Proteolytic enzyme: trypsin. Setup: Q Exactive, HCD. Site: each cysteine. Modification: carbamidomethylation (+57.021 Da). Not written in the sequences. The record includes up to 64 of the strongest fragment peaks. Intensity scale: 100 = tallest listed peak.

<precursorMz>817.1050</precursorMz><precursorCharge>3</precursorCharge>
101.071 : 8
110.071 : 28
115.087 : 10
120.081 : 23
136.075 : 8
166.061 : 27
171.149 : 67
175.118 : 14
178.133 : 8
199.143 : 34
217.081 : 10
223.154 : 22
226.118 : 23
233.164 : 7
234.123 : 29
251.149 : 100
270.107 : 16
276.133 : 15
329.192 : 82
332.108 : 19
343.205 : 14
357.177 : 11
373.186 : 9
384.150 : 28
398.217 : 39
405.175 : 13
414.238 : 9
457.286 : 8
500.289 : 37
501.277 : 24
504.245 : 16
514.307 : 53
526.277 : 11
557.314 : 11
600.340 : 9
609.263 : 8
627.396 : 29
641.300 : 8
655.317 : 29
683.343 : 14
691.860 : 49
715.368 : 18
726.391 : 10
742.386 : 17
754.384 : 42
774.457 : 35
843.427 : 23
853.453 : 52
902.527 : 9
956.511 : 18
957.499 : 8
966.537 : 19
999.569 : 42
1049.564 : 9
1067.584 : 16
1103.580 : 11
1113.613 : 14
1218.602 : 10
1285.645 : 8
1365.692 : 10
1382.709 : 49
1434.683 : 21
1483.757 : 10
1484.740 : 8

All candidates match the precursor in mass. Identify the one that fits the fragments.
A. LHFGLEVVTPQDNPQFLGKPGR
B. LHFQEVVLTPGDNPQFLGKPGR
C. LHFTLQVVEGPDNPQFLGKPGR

Answer: B (LHFQEVVLTPGDNPQFLGKPGR). Looking at matched b and y ions, we get 13 for A, 22 for B and 16 for C.

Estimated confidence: near certain
Peak identities: 101.071 [immonium Q], 110.071 [immonium H], 120.081 [immonium F], 171.149 [int VV-CO], 175.118 [y1], 199.143 [int VV], 223.154 [a2], 226.118 [int PQ], 251.149 [b2], 270.107 [int PGD], 276.133 [int FQ], 329.192 [y3], 357.177 [int QEV], 373.186 [int PQF], 384.150 [int PGDN], 398.217 [b3], 405.175 [int FQE], 457.286 [y4], 500.289 [y9(2+)], 504.245 [int FQEV], 514.307 [y5], 526.277 [b4], 557.314 [y10(2+)], 609.263 [int PGDNPQ], 627.396 [y6], 655.317 [b5], 683.343 [y13-NH3(2+)], 691.860 [y13(2+)], 726.391 [a6], 742.386 [y14(2+)], 754.384 [b6], 774.457 [y7], 853.453 [b7], 966.537 [b8], 999.569 [y9], 1049.564 [b9-H2O], 1067.584 [b9], 1113.613 [y10], 1365.692 [y13-NH3], 1382.709 [y13], 1483.757 [y14]